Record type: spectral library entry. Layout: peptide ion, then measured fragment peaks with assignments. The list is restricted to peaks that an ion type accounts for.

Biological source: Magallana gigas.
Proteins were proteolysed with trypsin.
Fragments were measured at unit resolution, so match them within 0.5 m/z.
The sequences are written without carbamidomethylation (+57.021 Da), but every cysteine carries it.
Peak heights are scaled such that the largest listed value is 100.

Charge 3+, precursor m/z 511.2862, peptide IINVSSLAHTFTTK
mz 199.21 intens 5 <a2>
mz 227.23 intens 5 <b2>
mz 364.28 intens 3 <b7++>
mz 459.29 intens 4 <b9-H2O++>
mz 546.70 intens 8 <y10++>
mz 596.56 intens 6 <y11++>
mz 653.59 intens 100 <y12++>
mz 710.12 intens 8 <y13++>
ID confidence: 99%

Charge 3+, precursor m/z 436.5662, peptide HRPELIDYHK
mz 294.31 intens 10 <b2>
mz 373.90 intens 16 <b6++>
mz 430.61 intens 100 <parent-H2O+++>
mz 431.28 intens 19 <b7++>
mz 447.29 intens 11 <y3>
mz 581.40 intens 42 <b9++>
mz 633.31 intens 11 <b5>
ID confidence: 99%

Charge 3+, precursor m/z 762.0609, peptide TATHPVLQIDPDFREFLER
mz 498.92 intens 45 <y7++>
mz 604.99 intens 100 <y9++>
mz 662.50 intens 7 <y10++>
mz 704.99 intens 21 <y17+++>
mz 839.57 intens 5 <y13++>
mz 889.15 intens 14 <y14++>
mz 937.69 intens 83 <y15++>
mz 961.40 intens 20 <b9>
mz 962.36 intens 8 <b9 13C>
mz 1006.26 intens 9 <y16++>
mz 1055.49 intens 5 <b18++>
mz 1076.52 intens 33 <b10>
mz 1077.59 intens 17 <b10 13C>
ID confidence: 99%